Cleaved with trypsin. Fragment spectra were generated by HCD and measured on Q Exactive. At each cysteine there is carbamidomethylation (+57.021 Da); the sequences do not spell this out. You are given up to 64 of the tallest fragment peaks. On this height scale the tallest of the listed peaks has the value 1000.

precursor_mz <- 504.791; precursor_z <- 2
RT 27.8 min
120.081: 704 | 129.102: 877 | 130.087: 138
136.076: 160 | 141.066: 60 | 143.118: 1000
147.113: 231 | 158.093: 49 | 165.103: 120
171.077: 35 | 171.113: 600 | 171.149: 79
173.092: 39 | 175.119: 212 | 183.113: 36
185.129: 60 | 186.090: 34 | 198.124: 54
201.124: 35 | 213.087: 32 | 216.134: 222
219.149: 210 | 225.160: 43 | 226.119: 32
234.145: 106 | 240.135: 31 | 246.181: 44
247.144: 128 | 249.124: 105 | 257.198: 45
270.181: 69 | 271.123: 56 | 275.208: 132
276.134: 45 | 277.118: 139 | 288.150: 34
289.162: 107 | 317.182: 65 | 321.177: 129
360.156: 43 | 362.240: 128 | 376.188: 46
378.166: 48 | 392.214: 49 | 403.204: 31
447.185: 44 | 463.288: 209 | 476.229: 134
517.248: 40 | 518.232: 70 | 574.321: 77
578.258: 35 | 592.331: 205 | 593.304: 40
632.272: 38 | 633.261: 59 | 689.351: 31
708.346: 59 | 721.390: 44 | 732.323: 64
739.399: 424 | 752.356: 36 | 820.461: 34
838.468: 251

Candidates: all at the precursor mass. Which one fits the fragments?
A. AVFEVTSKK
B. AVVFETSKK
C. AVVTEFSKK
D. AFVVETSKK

Result: B, AVVFETSKK. Looking at matched b and y ions, we get 6 for A, 9 for B, 7 for C and 5 for D.

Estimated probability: 0.99
Ion assignments: 143.118 [a2], 129.102 [y1-H2O], 120.081 [immonium F], 171.113 [b2], 739.399 [y6], 838.468 [y7], 147.113 [y1], 216.134 [SK internal], 219.149 [VF-CO internal], 463.288 [y4], 592.331 [y5], 277.118 [FE internal], 130.087 [y1-NH3], 275.208 [y2], 247.144 [VF internal], 362.240 [y3], 249.124 [FE-CO internal], 574.321 [y5-H2O], 270.181 [b3], 317.182 [TSK internal], 198.124 [SK-H2O internal], 378.166 [FET internal], 376.188 [VFE internal], 257.198 [y2-H2O], 721.390 [y6-H2O], 360.156 [FET-H2O internal], 820.461 [y7-H2O]